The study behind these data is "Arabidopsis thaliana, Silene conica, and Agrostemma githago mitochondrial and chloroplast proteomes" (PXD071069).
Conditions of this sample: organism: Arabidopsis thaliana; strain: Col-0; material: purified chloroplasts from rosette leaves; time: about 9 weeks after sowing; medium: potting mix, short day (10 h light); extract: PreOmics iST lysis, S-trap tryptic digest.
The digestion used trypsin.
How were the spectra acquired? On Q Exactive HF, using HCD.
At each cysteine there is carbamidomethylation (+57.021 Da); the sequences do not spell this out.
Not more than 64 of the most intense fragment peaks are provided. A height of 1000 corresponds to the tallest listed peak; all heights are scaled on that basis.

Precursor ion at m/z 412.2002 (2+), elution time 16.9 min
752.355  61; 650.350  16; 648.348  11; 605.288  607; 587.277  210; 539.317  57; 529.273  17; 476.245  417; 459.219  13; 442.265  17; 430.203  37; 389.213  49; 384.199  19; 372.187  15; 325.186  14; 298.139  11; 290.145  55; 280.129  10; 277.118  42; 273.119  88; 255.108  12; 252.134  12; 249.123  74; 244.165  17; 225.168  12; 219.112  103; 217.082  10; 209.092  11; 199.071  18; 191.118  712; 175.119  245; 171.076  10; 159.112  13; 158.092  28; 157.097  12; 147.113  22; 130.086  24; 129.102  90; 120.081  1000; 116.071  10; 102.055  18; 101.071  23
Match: AFESVDR
Assignment confidence: firm
PTMs: none
Precursor error: -1.6 ppm
Precursor neutral mass: 822.386 Da
Interpreted peaks: 175.119 = y1+; 290.145 = y2+; 389.213 = y3+; 476.245 = y4+; 605.288 = y5+; 752.355 = y6+; 219.112 = b2+; 158.092 = y1-NH3+; 273.119 = y2-NH3+; 372.187 = y3-NH3+; 459.219 = y4-NH3+; 587.277 = y5-H2O+; 191.118 = a2+; 199.071 = int(ES-H2O); 217.082 = int(ES); 249.123 = int(FE-CO); 277.118 = int(FE); 102.055 = imm(E); 120.081 = imm(F)